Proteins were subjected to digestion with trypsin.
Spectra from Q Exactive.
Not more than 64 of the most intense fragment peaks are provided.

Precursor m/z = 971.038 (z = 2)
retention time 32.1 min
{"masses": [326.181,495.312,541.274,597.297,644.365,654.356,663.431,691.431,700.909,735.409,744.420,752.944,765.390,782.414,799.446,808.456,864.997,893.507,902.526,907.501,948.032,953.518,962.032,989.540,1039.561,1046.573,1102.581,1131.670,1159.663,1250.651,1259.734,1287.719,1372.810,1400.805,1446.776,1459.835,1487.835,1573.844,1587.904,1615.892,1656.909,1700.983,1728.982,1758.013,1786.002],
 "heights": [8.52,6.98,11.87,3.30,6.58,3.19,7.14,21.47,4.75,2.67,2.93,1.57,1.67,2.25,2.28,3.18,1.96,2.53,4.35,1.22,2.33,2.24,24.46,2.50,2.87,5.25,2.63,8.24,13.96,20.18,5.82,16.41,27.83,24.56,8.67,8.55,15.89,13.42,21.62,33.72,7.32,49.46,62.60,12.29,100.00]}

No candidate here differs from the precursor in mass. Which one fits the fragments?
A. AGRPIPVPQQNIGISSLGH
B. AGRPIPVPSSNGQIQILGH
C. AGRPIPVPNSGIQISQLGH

C - AGRPIPVPNSGIQISQLGH. Matching the b and y ions to the spectrum gives 12 for A, 12 for B and 26 for C.

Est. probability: 99%
Identified fragments: 326.18 = y3 | 495.31 = b5 | 541.27 = y5 | 597.30 = int(PNSGIQ) | 644.37 = b13++ | 654.36 = y6 | 663.43 = a7 | 691.43 = b7 | 700.91 = b14++ | 735.41 = b15-H2O++ | 744.42 = b15++ | 765.39 = y7-NH3 | 782.41 = y7 | 799.45 = b16-H2O++ | 808.46 = b16++ | 865.00 = b17++ | 893.51 = b18++ | 902.53 = b9 | 962.03 = p-H2O++ | 989.54 = b10 | 1039.56 = y10 | 1046.57 = b11 | 1131.67 = a12 | 1159.66 = b12 | 1250.65 = y12 | 1287.72 = b13 | 1372.81 = a14 | 1400.81 = b14 | 1446.78 = y14 | 1459.84 = a15 | 1487.84 = b15 | 1587.90 = a16 | 1615.89 = b16 | 1656.91 = y16 | 1700.98 = a17 | 1728.98 = b17 | 1758.01 = a18 | 1786.00 = b18